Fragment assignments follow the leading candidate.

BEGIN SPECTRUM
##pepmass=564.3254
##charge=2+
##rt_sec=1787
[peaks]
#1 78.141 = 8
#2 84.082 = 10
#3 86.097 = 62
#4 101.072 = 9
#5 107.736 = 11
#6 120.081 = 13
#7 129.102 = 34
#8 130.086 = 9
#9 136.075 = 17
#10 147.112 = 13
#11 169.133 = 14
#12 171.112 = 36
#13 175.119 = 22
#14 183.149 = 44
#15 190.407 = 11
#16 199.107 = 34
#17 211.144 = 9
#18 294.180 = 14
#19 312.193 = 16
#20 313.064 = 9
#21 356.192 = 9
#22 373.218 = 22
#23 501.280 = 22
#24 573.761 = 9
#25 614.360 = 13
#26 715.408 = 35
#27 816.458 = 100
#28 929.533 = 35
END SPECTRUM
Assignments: y1 175.119; y3 373.218; y4 501.280; y5 614.360; y6 715.408; y7 816.458; y8 929.533; b2 199.107; b3 312.193; y3-NH3 356.192; b3-H2O 294.180; a2 171.112; int. PI-CO 183.149; int. PI 211.144; imm L/I 86.097; imm Q 101.072
Assignment: TPITTLQPTR (almost certain, 99%)
Modified residues: none
Chemical formula: C49H86N14O16
Monoisotopic mass: 1126.6346 Da
Precursor mass error: +1.4 ppm
Intensity explained: 75%
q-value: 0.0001
Measured neutral mass: 1126.636 Da
Residues whose order the peaks leave open: T1-P2, P8-T9

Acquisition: Organism of origin: Aspergillus brasiliensis CBS 101740. Sample conditions: strain: CBS 101740; material: conidia; treatment: untreated control; dose: 0 J/cm2. The peptides come from proteins digested with trypsin. Spectra from Q Exactive HF.